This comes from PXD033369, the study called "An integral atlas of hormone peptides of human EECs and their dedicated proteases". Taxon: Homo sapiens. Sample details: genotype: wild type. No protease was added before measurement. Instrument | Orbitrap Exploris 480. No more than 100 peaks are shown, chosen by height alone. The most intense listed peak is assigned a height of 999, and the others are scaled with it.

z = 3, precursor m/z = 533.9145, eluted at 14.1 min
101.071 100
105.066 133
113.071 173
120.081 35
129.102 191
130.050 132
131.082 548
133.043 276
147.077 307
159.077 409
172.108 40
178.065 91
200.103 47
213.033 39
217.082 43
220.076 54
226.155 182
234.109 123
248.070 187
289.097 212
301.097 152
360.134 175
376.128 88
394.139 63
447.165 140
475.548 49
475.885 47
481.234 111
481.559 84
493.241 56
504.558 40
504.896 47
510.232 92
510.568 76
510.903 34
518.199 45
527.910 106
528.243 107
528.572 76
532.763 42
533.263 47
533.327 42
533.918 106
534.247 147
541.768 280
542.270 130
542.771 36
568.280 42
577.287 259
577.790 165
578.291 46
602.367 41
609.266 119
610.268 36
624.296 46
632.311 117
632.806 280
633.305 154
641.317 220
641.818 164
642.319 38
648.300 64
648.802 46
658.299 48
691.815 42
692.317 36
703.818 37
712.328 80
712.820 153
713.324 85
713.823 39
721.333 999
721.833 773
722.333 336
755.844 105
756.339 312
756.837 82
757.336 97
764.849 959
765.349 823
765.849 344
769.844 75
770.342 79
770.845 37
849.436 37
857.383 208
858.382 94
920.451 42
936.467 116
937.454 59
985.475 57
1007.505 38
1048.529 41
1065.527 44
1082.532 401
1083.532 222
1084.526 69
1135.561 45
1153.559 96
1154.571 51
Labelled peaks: 147.08 (y1 +Q) | 234.11 (y2 +S) | 394.14 (y3 +C[+57.0215]) | 609.27 (y5 +KS) | 756.34 (y6 +F) | 857.38 (y7 +T) | 985.48 (y8 +K) | 493.24 (y8++) | 1082.53 (y9 +P) | 541.77 (y9++) | 1153.56 (y10 +A) | 577.29 (y10++) | 641.32 (y11++ +Q) | 721.33 (y12++ +C[+57.0215]) | 764.85 (y13++ +S) | 510.23 (y13+++) | 159.08 (b2 +AS) | 447.17 (b4 +C[+57.0215]Q) | 518.20 (b5 +A) | 130.05 (y1-NH3) | 217.08 (y2-NH3) | 376.13 (y3-H2O) | 1135.56 (y10-H2O) | 568.28 (y10-H2O++) | 632.31 (y11-H2O++) | 632.81 (y11-NH3++) | 712.33 (y12-H2O++) | 712.82 (y12-NH3++) | 755.84 (y13-H2O++) | 301.10 (b3-H2O) | 131.08 (a2) | 527.91 (precursor-H2O+++) | 172.11 (int QA-CO) | 200.10 (int QA) | 220.08 (int SC[+57.0215]-CO) | 226.16 (int PK) | 248.07 (int SC[+57.0215]) | 289.10 (int C[+57.0215]Q) | 360.13 (int C[+57.0215]QA) | 602.37 (int PKTFK) | 101.07 (Q immonium) | 120.08 (F immonium) | 133.04 (C(cam) immonium) | 510.57 (y13+++ M+1) | 510.90 (y13+++ M+2) | 528.24 (precursor-H2O+++ M+1) | 528.57 (precursor-H2O+++ M+2) | 542.27 (y9++ M+1) | 542.77 (y9++ M+2) | 577.79 (y10++ M+1) | 578.29 (y10++ M+2) | 610.27 (y5 M+1) | 633.31 (y11-NH3++ M+1) | 641.82 (y11++ M+1) | 642.32 (y11++ M+2) | 713.32 (y12-NH3++ M+1) | 713.82 (y12-NH3++ M+2) | 721.83 (y12++ M+1) | 722.33 (y12++ M+2) | 757.34 (y6 M+1) | 765.35 (y13++ M+1) | 765.85 (y13++ M+2) | 858.38 (y7 M+1) | 1083.53 (y9 M+1) | 1084.53 (y9 M+2) | 1154.57 (y10 M+1)
Peptide call: ASC[+57.0215]QAPKTFKSC[+57.0215]SQ
Estimated confidence: 99%
Competing matches: none
Precursor mass error: +2.2 ppm
Share of listed intensity explained: 84%
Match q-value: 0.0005
Protein match: Mucin-6 (MUC6, Q6W4X9)
Location: 762-775
Species: Homo sapiens
Measured neutral mass: 1598.722 Da